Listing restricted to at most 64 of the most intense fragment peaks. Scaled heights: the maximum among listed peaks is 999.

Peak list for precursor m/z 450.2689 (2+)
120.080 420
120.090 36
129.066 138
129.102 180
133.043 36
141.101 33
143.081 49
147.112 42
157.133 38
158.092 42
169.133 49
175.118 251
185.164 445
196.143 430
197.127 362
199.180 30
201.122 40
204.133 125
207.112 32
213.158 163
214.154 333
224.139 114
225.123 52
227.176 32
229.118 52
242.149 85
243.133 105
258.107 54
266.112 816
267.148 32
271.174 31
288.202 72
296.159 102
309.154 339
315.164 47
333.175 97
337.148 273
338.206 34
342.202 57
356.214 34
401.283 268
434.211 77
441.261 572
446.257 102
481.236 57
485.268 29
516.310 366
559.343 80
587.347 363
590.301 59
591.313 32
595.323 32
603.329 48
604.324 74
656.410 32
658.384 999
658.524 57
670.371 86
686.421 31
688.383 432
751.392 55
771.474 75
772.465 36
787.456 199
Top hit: QIAADLLR
Confidence in the match: almost certain
Chemical formula: C39H70N12O12
Calculated mass: 898.5236 Da
Error: -0.4 ppm
Intensity explained: 39%
Bond coverage: 7 of 7
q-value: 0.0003
Source protein: CIP2A N-terminal domain-containing protein (cip-2a, A0A0K3AQW3)
Neutral mass: 898.523 Da
Order taken from the database: none
Peak labels: 158.092 -> y(1)-NH3; 175.118 -> y(1); 214.154 -> a(2); 224.139 -> b(2)-H2O; 225.123 -> b(2)-NH3; 242.149 -> b(2); 258.107 -> AAD internal; 271.174 -> y(2)-NH3; 288.202 -> y(2); 296.159 -> b(3)-NH3; 342.202 -> DLL internal; 401.283 -> y(3); 441.261 -> prec-H2O++; 481.236 -> b(5)-H2O; 516.310 -> y(4); 587.347 -> y(5); 658.384 -> y(6); 771.474 -> y(7)

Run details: Source organism: Caenorhabditis elegans. The sample: material: embryos; treatment: heat stress (26 °C); extract: GFP-Trap immunoprecipitation. Peptides were generated by digestion with trypsin. Run on Orbitrap Exploris 480, fragmented with HCD.